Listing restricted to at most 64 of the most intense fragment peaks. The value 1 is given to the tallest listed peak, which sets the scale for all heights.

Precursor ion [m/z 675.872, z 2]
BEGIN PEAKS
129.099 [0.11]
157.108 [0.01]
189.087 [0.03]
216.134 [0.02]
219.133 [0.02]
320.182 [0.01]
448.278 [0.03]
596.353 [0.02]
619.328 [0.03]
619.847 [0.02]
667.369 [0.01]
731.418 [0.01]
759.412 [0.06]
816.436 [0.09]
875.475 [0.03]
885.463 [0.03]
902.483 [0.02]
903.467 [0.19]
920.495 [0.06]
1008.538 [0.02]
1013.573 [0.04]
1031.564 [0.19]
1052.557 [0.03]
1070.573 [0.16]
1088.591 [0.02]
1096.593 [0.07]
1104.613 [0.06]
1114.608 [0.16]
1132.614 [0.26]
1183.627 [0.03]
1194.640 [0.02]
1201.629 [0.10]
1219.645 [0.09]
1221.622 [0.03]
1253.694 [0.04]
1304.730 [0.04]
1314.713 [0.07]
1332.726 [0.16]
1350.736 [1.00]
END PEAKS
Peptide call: RPIATGYGSKTSL (confidence 99%)
Theoretical neutral mass: 1349.7303 Da
Matched intensity: 70%
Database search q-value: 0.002
Source protein: Intraflagellar transport protein 88 homolog (IFT88, Q13099)
Residues: 63-75
Taxon: Homo sapiens
Residues the ladder does not order: P2-G6
Interpreted peaks: 1350.74 parent, 1132.61 b11, 903.47 b9, 1031.56 b10, 1114.61 b11-H2O, 1201.63 b12-H2O, 816.44 b8, 1219.65 b12, 1104.61 a11, 759.41 b7, 885.46 b9-H2O, 875.48 a9, 448.28 y4, 596.35 b6, 219.13 y2, 1194.64 y12, 731.42 a7, 320.18 y3

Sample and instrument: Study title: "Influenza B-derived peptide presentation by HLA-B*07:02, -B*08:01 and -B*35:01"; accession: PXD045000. The sample derives from Homo sapiens. Experimental condition: strain: C1R.B*07:02; material: B-lymphoblastoid cells; genotype: transfected with HLA-B*07:02; treatment: uninfected; extract: HLA class I peptides immunopurified with W6/32 antibody; fraction: pool 2. Enzyme field: none; sample not digested. Instrument | Q Exactive.